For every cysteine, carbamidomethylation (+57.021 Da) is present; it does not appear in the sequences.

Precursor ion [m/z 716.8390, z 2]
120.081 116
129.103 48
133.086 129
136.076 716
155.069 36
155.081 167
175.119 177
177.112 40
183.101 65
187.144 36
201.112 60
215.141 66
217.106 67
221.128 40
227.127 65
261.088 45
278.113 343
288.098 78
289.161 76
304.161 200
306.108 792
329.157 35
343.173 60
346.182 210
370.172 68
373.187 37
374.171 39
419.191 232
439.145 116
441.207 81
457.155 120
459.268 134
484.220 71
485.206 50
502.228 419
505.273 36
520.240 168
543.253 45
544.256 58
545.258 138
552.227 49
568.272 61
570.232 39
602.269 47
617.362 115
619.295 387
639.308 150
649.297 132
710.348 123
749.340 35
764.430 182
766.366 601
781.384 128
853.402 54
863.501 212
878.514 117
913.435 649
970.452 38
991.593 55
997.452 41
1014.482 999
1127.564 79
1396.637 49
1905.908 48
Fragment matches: 175.119 y1, 289.161 y2, 346.182 y3, 459.268 y4, 619.295 y5, 766.366 y6, 913.435 y7, 1014.482 y8, 1127.564 y9, 306.108 b2, 419.191 b3, 520.240 b4, 329.157 y3-NH3, 602.269 y5-NH3, 749.340 y6-NH3, 997.452 y8-NH3, 288.098 b2-H2O, 502.228 b4-H2O, 649.297 b5-H2O, 278.113 a2, 187.144 LT-CO internal, 215.141 LT internal, 120.081 imm F, 136.076 imm Y
Candidates, best first:
1) (+27.99)-NYLTFFCLGNR | strong
PTMs: formylation on the N-terminus
Theoretical neutral mass: 1431.6605 Da
Mass error: +2.0 ppm
Explained intensity: 67%
Bond coverage: 9 of 10

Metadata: Sample source (organism): Arabidopsis thaliana. The sample was digested using trypsin. What were the spectra measured on? Q Exactive HF. Where isotope peaks gave a fragment's charge, it was converted to its singly charged m/z.